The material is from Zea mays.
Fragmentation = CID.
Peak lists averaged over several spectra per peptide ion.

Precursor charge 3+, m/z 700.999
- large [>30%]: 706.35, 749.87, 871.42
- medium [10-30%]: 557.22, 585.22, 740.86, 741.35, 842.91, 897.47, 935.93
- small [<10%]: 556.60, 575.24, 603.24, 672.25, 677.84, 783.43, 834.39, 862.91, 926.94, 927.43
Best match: ETEGWSGTENLNHVSEAIK
Certainty: probable
Also possible: none
Formula: C89H137N25O34
Calculated monoisotopic mass: 2099.9760 Da
Explained intensity: 94%
Interpreted peaks: 575.24 = a5; 585.22 = b5-H2O; 603.24 = b5; 672.25 = b6-H2O; 677.84 = y12(2+); 706.35 = y13(2+); 740.86 = y14-H2O(2+); 741.35 = y14-NH3(2+); 749.87 = y14(2+); 783.43 = y7; 834.39 = y15-NH3(2+); 842.91 = y15(2+); 862.91 = y16-NH3(2+); 871.42 = y16(2+); 897.47 = y8; 926.94 = y17-H2O(2+); 927.43 = y17-NH3(2+); 935.93 = y17(2+)